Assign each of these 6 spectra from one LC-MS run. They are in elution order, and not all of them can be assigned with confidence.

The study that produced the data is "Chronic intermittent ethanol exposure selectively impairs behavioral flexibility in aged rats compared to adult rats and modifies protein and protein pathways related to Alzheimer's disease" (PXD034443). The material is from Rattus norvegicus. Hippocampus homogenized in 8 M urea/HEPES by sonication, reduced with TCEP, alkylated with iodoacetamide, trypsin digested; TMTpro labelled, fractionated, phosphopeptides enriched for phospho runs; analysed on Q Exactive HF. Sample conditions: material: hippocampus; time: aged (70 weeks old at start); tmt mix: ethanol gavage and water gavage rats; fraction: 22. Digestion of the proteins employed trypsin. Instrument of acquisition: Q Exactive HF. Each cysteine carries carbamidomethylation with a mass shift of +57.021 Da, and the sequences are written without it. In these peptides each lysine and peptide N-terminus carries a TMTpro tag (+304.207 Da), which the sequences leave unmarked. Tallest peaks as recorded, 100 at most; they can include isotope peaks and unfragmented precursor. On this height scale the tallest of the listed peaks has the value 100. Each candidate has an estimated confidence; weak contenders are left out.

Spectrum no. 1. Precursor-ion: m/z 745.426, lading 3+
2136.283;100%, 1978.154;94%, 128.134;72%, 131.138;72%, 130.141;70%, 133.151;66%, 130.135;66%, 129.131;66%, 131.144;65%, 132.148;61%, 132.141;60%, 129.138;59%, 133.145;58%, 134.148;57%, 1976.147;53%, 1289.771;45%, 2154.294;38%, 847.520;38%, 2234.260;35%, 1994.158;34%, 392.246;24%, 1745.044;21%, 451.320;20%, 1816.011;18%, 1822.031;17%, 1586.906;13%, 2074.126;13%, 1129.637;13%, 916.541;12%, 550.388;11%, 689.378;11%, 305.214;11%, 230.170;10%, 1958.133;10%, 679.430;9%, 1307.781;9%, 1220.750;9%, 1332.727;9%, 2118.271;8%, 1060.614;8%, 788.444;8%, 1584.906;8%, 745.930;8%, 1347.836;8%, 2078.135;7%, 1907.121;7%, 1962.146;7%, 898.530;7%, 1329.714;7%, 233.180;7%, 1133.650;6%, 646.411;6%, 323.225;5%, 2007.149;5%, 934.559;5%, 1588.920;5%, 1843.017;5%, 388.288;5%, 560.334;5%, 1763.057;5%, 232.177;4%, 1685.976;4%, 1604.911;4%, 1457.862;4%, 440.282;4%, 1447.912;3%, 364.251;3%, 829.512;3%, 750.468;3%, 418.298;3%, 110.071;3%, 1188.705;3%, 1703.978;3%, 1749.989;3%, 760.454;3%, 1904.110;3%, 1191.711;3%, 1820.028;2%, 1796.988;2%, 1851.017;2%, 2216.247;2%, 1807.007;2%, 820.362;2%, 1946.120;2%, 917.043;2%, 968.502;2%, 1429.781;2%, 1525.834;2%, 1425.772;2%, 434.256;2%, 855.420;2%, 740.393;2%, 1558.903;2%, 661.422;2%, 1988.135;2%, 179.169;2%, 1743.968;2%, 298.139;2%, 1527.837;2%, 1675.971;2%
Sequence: SPAEVKS[Phospho]PAEVK, 0.99
Molecular formula: C78[13C]21H168N17[15N]6O31P; Precursor neutral mass: 2233.256 Da; Order taken from the database: P2-A3
Marked peaks:
tag reporter 128.134
tag reporter 129.131
tag reporter 129.138
tag reporter 130.135
tag reporter 130.141
tag reporter 131.138
tag reporter 131.144
tag reporter 132.141
tag reporter 132.148
tag reporter 133.145
tag reporter 133.151
tag reporter 134.148
internal-PAE 298.139
intact tag 305.214
a1 364.251
b1 392.246
y1 451.320
y2 550.388
b3 560.334
y3-H2O 661.422
y3 679.430
b4 689.378
y4 750.468
a5 760.454
b5 788.444
y5-H2O 829.512
y5 847.520
y6-H3PO4 916.541
b6 1220.750
b7-H3PO4 1289.771
y8-H3PO4 1447.912
b9-H3PO4 1457.862
b10-H3PO4 1586.906
b11-H3PO4 1685.976
y11-H3PO4 1745.044
y11 1843.017
precursor 2234.260

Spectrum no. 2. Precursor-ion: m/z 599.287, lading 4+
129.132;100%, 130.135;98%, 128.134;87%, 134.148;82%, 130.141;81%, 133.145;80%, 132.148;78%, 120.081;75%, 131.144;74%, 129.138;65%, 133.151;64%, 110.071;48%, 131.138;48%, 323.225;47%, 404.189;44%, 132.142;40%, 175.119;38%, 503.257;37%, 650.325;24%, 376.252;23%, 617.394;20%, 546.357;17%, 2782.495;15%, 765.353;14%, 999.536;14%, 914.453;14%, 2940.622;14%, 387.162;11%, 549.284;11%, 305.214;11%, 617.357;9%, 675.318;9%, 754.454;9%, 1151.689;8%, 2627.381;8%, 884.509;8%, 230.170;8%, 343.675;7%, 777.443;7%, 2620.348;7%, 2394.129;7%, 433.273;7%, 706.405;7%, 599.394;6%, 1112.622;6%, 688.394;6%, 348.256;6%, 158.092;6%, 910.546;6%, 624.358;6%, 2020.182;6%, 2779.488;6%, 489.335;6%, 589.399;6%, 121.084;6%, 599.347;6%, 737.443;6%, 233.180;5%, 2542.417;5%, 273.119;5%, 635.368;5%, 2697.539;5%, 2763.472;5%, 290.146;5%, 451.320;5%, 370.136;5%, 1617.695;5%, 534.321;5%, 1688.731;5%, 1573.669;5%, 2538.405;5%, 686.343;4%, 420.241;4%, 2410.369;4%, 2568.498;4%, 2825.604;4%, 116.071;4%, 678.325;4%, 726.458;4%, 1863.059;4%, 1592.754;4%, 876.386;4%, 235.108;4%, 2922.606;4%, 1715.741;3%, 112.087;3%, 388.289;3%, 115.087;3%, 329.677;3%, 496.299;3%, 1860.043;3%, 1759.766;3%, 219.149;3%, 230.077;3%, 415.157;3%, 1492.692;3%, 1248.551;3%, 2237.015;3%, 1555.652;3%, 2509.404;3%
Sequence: QTTAAAAATFSEQVGGGSGGAGR plus a calcium ion in place of two protons (+37.947 Da), site not determined, 0.40
Precursor neutral mass: 2393.119 Da
Marked peaks:
Imm-R-NH3 112.087
Imm-F 120.081
Imm-F M+1 121.084
tag reporter 128.134
tag reporter 129.132
tag reporter 129.138
tag reporter 130.135
tag reporter 130.141
tag reporter 131.138
tag reporter 131.144
tag reporter 132.142
tag reporter 132.148
tag reporter 133.145
tag reporter 133.151
tag reporter 134.148
y1-NH3 158.092
y1 175.119
internal-SGGA 273.119
intact tag 305.214
b1 433.273
b2 534.321
b3-H2O 617.357
b3 635.368
y9 675.318
b4-H2O 688.394
b4 706.405
b5 777.443
b12 1492.692
y18 1617.695
y19 1688.731
y20 1759.766
precursor 2394.129

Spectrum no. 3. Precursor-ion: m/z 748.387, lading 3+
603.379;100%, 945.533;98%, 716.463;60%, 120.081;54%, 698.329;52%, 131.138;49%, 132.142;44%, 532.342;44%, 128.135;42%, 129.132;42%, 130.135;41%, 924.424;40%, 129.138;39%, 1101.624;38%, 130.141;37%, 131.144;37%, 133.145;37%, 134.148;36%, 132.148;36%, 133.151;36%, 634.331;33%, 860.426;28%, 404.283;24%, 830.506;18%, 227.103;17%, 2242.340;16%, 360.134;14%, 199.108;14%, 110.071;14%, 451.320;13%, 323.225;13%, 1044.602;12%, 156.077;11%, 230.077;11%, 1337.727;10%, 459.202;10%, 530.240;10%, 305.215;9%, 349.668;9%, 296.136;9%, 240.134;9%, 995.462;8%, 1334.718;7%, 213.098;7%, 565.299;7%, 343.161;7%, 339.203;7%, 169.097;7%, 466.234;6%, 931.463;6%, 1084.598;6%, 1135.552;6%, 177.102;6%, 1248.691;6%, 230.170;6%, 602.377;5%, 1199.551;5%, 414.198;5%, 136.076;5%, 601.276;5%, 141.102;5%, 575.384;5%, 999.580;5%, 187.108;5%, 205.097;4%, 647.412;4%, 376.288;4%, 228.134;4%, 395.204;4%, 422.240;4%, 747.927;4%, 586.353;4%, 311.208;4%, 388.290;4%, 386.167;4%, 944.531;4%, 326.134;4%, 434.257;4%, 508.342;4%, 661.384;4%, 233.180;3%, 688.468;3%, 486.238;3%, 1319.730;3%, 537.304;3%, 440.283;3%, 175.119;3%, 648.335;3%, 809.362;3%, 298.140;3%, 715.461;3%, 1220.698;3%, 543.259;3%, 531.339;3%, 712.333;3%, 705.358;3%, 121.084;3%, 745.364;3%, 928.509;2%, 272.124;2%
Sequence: VQALNDVGFAPEPAAVM[Oxidation]GH, 0.99
Molecular formula: C93[13C]7H156N24[15N]2O30S; Precursor neutral mass: 2242.139 Da; Order taken from the database: P11-E12
Marked peaks:
Imm-H 110.071
Imm-F 120.081
Imm-F M+1 121.084
tag reporter 128.135
tag reporter 129.132
tag reporter 129.138
tag reporter 130.135
tag reporter 130.141
tag reporter 131.138
tag reporter 131.144
tag reporter 132.142
tag reporter 132.148
tag reporter 133.145
tag reporter 133.151
tag reporter 134.148
internal-AP-CO 141.102
y1 156.077
internal-AP 169.097
internal-GF-CO 177.102
internal-PE-CO 199.108
internal-GF 205.097
y2 213.098
internal-PE 227.103
internal-LN 228.134
internal-ND 230.077
internal-PAA 240.134
internal-DVG 272.124
y3-CH4SO 296.136
internal-APE 298.140
intact tag 305.215
internal-PAAV 339.203
internal-LND 343.161
y7++ 349.668
y3 360.134
a1 376.288
internal-NDVG 386.167
y4-CH4SO 395.204
b1 404.283
internal-ALND 414.198
y4 459.202
internal-PAAVM[Oxidation] 486.238
y5 530.240
b2 532.342
internal-PAAVM[Oxidation]G 543.259
internal-PEPAAV 565.299
a3 575.384
b3-NH3 586.353
y6 601.276
b3 603.379
y7-CH4SO 634.331
a4 688.468
y7 698.329
b4 716.463
y8-H2O 809.362
b5 830.506
y9-CH4SO 860.426
y9 924.424
b6-NH3 928.509
y10-CH4SO 931.463
b6 945.533
y10 995.462
b7 1044.602
b8-NH3 1084.598
b8 1101.624
y12-CH4SO 1135.552
y12 1199.551
a9 1220.698
b9 1248.691
b10 1319.730

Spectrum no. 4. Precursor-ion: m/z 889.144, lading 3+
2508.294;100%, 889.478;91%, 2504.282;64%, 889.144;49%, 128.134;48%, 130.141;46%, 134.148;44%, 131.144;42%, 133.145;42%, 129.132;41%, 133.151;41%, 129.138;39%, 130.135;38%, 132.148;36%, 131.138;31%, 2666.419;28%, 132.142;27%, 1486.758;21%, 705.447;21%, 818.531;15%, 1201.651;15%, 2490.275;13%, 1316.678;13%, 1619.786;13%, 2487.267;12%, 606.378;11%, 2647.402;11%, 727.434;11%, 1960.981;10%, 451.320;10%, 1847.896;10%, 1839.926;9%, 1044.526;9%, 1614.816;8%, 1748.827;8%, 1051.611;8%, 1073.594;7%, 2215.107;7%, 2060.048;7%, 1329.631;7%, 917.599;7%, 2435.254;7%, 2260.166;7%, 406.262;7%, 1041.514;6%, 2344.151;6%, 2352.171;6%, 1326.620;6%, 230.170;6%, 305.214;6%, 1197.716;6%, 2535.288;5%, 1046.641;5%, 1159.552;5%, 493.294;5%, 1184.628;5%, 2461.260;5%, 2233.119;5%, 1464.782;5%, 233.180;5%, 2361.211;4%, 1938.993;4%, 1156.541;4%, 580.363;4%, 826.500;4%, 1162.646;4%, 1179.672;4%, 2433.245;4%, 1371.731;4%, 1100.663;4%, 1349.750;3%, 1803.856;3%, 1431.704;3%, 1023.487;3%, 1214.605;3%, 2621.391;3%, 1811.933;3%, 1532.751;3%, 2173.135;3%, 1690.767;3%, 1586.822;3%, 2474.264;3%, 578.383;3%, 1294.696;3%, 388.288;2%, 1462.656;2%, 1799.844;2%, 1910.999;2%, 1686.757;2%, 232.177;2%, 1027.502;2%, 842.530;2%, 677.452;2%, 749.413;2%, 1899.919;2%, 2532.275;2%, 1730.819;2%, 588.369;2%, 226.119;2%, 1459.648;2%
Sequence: TSLVIVESTDDQPQVFEK with a sodium ion in place of a proton (+21.982 Da) (unlocalised), 0.90
Precursor neutral mass: 2664.410 Da
Marked peaks:
tag reporter 128.134
tag reporter 129.132
tag reporter 129.138
tag reporter 130.135
tag reporter 130.141
tag reporter 131.138
tag reporter 131.144
tag reporter 132.142
tag reporter 132.148
tag reporter 133.145
tag reporter 133.151
tag reporter 134.148
intact tag 305.214
b1 406.262
y1 451.320
b2 493.294
a3 578.383
y2 580.363
b3-H2O 588.369
b3 606.378
a4 677.452
b4 705.447
y3 727.434
b5 818.531
y4 826.500
precursor+++ 889.144
precursor+++ M+1 889.478
b6 917.599
b7 1046.641
y6 1051.611
y7-NH3 1162.646
y7 1179.672
y8 1316.678
b10 1349.750
y9 1431.704
b11 1486.758
y10 1532.751
a12 1586.822
b12 1614.816
y11 1619.786
y12-H2O 1730.819
y12 1748.827
a14 1811.933
b14 1839.926
y13 1847.896
a15 1910.999
b15 1938.993
y14 1960.981
y15 2060.048
y16 2173.135
b17 2215.107
y17 2260.166

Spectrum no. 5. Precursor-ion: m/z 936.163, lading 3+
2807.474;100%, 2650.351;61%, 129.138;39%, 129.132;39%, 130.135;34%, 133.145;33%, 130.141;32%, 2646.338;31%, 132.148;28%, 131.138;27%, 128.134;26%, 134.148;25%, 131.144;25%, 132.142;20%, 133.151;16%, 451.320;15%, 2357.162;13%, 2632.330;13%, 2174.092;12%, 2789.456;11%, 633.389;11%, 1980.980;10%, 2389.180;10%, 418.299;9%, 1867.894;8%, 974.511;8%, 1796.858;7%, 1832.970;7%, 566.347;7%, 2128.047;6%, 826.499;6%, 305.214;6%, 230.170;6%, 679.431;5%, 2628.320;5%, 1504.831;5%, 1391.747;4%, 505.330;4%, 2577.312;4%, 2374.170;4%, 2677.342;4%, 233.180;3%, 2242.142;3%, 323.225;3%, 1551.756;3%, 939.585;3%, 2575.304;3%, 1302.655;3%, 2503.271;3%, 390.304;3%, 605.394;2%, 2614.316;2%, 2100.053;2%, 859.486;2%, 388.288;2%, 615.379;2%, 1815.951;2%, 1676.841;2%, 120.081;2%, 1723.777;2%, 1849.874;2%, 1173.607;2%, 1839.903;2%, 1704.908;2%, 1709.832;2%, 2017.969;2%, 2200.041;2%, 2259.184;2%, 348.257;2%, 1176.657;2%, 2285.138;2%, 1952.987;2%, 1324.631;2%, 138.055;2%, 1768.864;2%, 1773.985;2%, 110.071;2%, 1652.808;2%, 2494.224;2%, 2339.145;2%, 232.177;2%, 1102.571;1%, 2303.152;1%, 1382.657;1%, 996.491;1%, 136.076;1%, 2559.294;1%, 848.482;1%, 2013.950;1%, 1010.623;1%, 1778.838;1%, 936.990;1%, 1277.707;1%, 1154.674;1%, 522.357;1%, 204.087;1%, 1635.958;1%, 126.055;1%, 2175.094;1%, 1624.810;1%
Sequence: none found
Precursor neutral mass: 2805.467 Da

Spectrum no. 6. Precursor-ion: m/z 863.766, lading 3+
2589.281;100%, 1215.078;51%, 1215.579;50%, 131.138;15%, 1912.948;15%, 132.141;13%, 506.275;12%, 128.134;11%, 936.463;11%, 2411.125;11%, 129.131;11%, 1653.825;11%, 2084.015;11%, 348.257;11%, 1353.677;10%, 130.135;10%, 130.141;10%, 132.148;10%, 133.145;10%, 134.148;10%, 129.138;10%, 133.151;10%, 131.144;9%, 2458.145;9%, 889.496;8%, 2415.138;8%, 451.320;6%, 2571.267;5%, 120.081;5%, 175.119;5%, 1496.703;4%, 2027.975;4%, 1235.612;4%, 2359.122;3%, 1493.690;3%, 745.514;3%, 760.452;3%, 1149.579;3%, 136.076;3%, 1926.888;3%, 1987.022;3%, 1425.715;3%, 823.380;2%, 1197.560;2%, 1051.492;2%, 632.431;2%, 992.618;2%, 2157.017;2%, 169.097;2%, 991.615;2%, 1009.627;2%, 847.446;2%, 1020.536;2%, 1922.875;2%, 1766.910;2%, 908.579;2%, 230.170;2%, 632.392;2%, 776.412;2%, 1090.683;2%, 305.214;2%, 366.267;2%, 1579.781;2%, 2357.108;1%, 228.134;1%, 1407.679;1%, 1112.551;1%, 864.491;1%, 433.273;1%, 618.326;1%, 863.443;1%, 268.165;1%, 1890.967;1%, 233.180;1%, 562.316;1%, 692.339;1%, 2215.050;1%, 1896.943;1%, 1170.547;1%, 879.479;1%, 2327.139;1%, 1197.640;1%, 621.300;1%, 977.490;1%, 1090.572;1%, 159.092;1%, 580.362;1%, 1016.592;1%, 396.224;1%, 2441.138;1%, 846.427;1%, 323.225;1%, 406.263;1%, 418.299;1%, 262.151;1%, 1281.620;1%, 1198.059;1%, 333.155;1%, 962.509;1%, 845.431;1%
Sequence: QEDVSVQLEALDIMADMLSR and a sodium ion in place of a proton (+21.982 Da), position not fixed by the fragments, 0.90
Precursor neutral mass: 2588.276 Da
Marked peaks:
tag reporter 128.134
tag reporter 129.131
tag reporter 129.138
tag reporter 130.135
tag reporter 130.141
tag reporter 131.138
tag reporter 131.144
tag reporter 132.141
tag reporter 132.148
tag reporter 133.145
tag reporter 133.151
tag reporter 134.148
y1 175.119
y2 262.151
intact tag 305.214
b1 433.273
y4 506.275
b2 562.316
y5 621.300
y6 692.339
y7 823.380
y8 936.463
y9 1051.492
b7 1112.551
y11 1235.612
b10 1425.715
b12 1653.825
b13 1766.910
y17 1890.967
y18 2027.975
b16 2084.015
y19 2157.017
b17 2215.050
precursor 2589.281